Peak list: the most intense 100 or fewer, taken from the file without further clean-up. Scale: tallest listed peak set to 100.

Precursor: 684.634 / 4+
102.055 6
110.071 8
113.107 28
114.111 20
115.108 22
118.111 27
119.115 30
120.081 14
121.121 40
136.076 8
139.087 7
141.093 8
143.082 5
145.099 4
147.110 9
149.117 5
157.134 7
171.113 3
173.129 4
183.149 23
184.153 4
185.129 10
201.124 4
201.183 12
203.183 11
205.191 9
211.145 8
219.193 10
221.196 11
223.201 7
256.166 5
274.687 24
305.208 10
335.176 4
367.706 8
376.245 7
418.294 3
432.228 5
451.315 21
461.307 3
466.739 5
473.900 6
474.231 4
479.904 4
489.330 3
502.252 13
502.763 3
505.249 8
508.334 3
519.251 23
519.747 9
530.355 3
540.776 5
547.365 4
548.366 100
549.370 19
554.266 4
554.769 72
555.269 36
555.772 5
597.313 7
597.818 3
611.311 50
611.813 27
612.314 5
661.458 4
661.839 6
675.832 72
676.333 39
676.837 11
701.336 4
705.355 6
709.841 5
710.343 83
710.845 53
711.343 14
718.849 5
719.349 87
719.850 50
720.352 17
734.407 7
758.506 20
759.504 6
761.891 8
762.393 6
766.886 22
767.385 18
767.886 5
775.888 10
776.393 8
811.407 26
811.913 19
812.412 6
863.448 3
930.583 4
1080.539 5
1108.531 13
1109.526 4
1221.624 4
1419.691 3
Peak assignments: 451.315 = y1, 548.366 = y2, 274.687 = y2^2, 661.458 = y3, 758.506 = y4, 930.583 = y6, 461.307 = b1, 734.407 = b4, 367.706 = b4^2, 863.448 = b5, 432.228 = b5^2, 519.251 = b6^2, 1108.531 = b7, 554.769 = b7^2, 1221.624 = b8, 611.311 = b8^2, 675.832 = b9^2, 719.349 = b10^2, 775.888 = b11^2, 811.407 = b12^2, 530.355 = y2-H2O, 1419.691 = b10-H2O, 710.343 = b10-H2O^2, 766.886 = b11-H2O^2, 1080.539 = a7, 143.082 = AA internal, 157.134 = AI-CO internal, 173.129 = SI-CO internal, 183.149 = PI-CO internal, 185.129 = AI internal, 201.124 = SI internal, 211.145 = PI internal, 256.166 = ALA internal, 102.055 = immonium E, 113.107 = reporter, 114.111 = reporter, 115.108 = reporter, 118.111 = reporter, 119.115 = reporter, 121.121 = reporter, 184.153 = PI-CO internal M+1, 549.370 = y2 M+1, 555.269 = b7^2 M+1, 555.772 = b7^2 M+2, 611.813 = b8^2 M+1, 612.314 = b8^2 M+2, 676.333 = b9^2 M+1, 676.837 = b9^2 M+2, 710.845 = b10-H2O^2 M+1, 711.343 = b10-H2O^2 M+2, 719.850 = b10^2 M+1, 720.352 = b10^2 M+2, 759.504 = y4 M+1, 767.385 = b11-H2O^2 M+1, 767.886 = b11-H2O^2 M+2, 776.393 = b11^2 M+1, 811.913 = b12^2 M+1, 812.412 = b12^2 M+2, 1109.526 = b7 M+1
Proposed peptides:
1. (itraq8)-RGTDEC(pam)AIESIALAATPIPK(itraq8)	0.90
Molecular formula: C105[13C]14H203N31[15N]2O37S
Calculated mass: 2734.5149 Da
Intensity explained: 82%
Cleavages seen: 15 of 19
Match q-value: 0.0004
Neutral mass: 2734.507 Da

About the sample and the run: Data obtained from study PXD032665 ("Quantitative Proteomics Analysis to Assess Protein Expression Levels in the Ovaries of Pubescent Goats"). organism=Capra hircus. Conditions of this sample: strain: Anhui white goat; material: ovary; itraq mix: prepubertal and pubertal ovaries. The proteins had been digested by trypsin. The mass spectrometer used for acquisition was Q Exactive HF.